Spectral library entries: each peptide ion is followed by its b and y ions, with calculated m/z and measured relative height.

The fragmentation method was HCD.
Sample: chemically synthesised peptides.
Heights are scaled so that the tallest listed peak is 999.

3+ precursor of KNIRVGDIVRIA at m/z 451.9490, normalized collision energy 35
203.139; I=15 = y2
229.658; I=2 = y4^2+
243.145; I=5 = b2
256.669; I=6 = b4^2+
286.200; I=3 = y5^2+
356.229; I=4 = b3
359.240; I=25 = y3
392.227; I=26 = b7^2+
448.769; I=7 = b8^2+
458.309; I=68 = y4
498.303; I=6 = b9^2+
499.809; I=43 = y9^2+
556.351; I=194 = y10^2+
571.393; I=100 = y5
576.354; I=4 = b10^2+
613.372; I=999 = y11^2+
668.420; I=3 = b6
686.420; I=14 = y6
743.441; I=32 = y7
783.447; I=7 = b7
842.509; I=20 = y8

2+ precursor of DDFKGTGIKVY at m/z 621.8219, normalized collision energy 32
182.081; I=481 = y1
231.061; I=273 = b2
281.150; I=703 = y2
378.130; I=106 = b3
409.245; I=378 = y3
433.261; I=163 = y8^2+
481.751; I=47 = b9^2+
506.225; I=57 = b4
506.795; I=279 = y9^2+
531.285; I=999 = b10^2+
563.246; I=123 = b5
564.308; I=32 = y10^2+
579.350; I=49 = y5
664.294; I=158 = b6
680.398; I=44 = y6
721.315; I=197 = b7
737.419; I=470 = y7
834.399; I=888 = b8
865.514; I=181 = y8
962.494; I=472 = b9
1012.583; I=39 = y9
1061.563; I=31 = b10

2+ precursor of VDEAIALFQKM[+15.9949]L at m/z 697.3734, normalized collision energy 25
132.102; I=19 = y1
215.103; I=284 = b2
279.137; I=271 = y2
344.145; I=287 = b3
407.232; I=352 = y3
415.182; I=697 = b4
490.286; I=5 = y8^2+
525.804; I=4 = y9^2+
528.266; I=378 = b5
535.291; I=218 = y4
558.308; I=76 = b10^2+
590.326; I=41 = y10^2+
599.304; I=389 = b6
631.826; I=146 = b11^2+
647.839; I=6 = y11^2+
682.359; I=622 = y5
712.388; I=270 = b7
795.443; I=459 = y6
859.456; I=133 = b8
866.480; I=999 = y7
979.565; I=319 = y8
987.515; I=111 = b9
1050.602; I=138 = y9
1115.609; I=120 = b10
1179.644; I=79 = y10
1262.645; I=36 = b11
1294.671; I=46 = y11

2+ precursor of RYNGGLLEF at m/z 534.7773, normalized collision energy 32
166.086; I=560 = y1
246.122; I=5 = b4^2+
274.632; I=18 = b5^2+
295.129; I=54 = y2
331.174; I=11 = b6^2+
408.213; I=11 = y3
434.215; I=15 = b3
491.236; I=14 = b4
548.258; I=205 = b5
661.342; I=999 = b6
774.426; I=798 = b7
903.468; I=603 = b8

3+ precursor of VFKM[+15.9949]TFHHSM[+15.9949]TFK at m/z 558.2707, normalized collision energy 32
147.113; I=876 = y1
247.144; I=495 = b2
294.181; I=316 = y2
383.681; I=521 = y6^2+
395.229; I=140 = y3
452.211; I=207 = y7^2+
522.758; I=96 = b8^2+
525.745; I=159 = y8^2+
542.264; I=92 = y4
576.269; I=328 = y9^2+
629.296; I=544 = y5
649.786; I=845 = y10^2+
690.315; I=76 = b11^2+
713.834; I=999 = y11^2+
766.355; I=430 = y6
787.368; I=686 = y12^2+
903.414; I=227 = y7
1050.483; I=93 = y8
1151.530; I=88 = y9

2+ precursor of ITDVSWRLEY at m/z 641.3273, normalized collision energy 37
182.081; I=70 = y1
215.139; I=257 = b2
330.166; I=207 = b3
424.208; I=10 = y3
580.309; I=129 = y4
766.388; I=264 = y5
853.420; I=999 = y6
858.447; I=129 = b7
952.489; I=650 = y7
1067.516; I=929 = y8
1100.573; I=30 = b9
1168.563; I=559 = y9

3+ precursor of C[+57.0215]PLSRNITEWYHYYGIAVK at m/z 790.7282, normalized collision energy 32
147.113; I=980 = y1
246.181; I=443 = y2
317.218; I=233 = y3
475.758; I=621 = y8^2+
487.324; I=110 = y5
536.266; I=134 = b9^2+
557.290; I=145 = y9^2+
629.306; I=255 = b10^2+
650.387; I=331 = y6
765.375; I=381 = y12^2+
779.367; I=999 = b12^2+
813.451; I=646 = y7
841.435; I=95 = b7
860.899; I=438 = b13^2+
942.430; I=386 = b14^2+
950.509; I=549 = y8
970.941; I=763 = b15^2+
1027.483; I=593 = b16^2+
1063.002; I=741 = b17^2+
1071.525; I=717 = b9
1112.536; I=268 = b18^2+
1113.573; I=341 = y9
1257.604; I=340 = b10
1420.668; I=467 = b11

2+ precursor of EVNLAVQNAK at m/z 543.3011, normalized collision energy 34
147.113; I=79 = y1
218.150; I=77 = y2
229.118; I=171 = b2
332.193; I=320 = y3
343.161; I=226 = b3
456.245; I=49 = b4
460.251; I=308 = y4
527.282; I=26 = b5
559.320; I=674 = y5
630.357; I=999 = y6
743.441; I=246 = y7
857.484; I=448 = y8
868.452; I=15 = b8

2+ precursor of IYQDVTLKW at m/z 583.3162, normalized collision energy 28
205.097; I=217 = y1
277.155; I=401 = b2
333.192; I=304 = y2
405.213; I=108 = b3
445.243; I=115 = y7^2+
446.276; I=84 = y3
520.240; I=92 = b4
526.774; I=181 = y8^2+
547.324; I=227 = y4
619.309; I=52 = b5
646.392; I=125 = y5
720.356; I=93 = b6
761.419; I=439 = y6
833.440; I=63 = b7
889.478; I=999 = y7
961.535; I=34 = b8
1052.541; I=481 = y8

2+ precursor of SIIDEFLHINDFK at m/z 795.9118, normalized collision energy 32
147.113; I=277 = y1
201.123; I=999 = b2
294.181; I=810 = y2
314.207; I=90 = b3
387.201; I=29 = y6^2+
409.208; I=84 = y3
429.234; I=120 = b4
443.743; I=14 = y7^2+
517.277; I=56 = y8^2+
523.251; I=387 = y4
558.277; I=93 = b5
581.798; I=80 = y9^2+
636.335; I=368 = y5
639.312; I=198 = y10^2+
695.854; I=403 = y11^2+
705.345; I=87 = b6
752.396; I=32 = y12^2+
773.394; I=738 = y6
818.429; I=39 = b7
886.478; I=371 = y7
955.488; I=140 = b8
1033.547; I=370 = y8
1068.572; I=105 = b9
1162.589; I=217 = y9
1182.615; I=32 = b10
1277.616; I=575 = y10
1297.642; I=233 = b11
1390.700; I=375 = y11
1444.711; I=36 = b12

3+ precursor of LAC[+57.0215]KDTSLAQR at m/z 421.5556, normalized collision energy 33
175.119; I=699 = y1
185.128; I=450 = b2
303.178; I=387 = y2
374.215; I=999 = y3
459.754; I=238 = y8^2+
487.299; I=366 = y4
539.769; I=392 = y9^2+
574.331; I=362 = y5
675.378; I=266 = y6
790.405; I=680 = y7
918.500; I=231 = y8

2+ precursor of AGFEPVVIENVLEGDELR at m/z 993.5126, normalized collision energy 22
175.119; I=132 = y1
276.134; I=170 = b3
288.203; I=107 = y2
405.177; I=316 = b4
589.294; I=306 = y5
601.298; I=207 = b6
700.366; I=618 = b7
718.337; I=298 = y6
791.428; I=999 = y14^2+
813.451; I=359 = b8
831.421; I=244 = y7
929.483; I=128 = y16^2+
1044.532; I=253 = y9
1173.575; I=325 = y10
1286.659; I=649 = y11
1385.727; I=362 = y12
1397.731; I=169 = b13
1581.848; I=339 = y14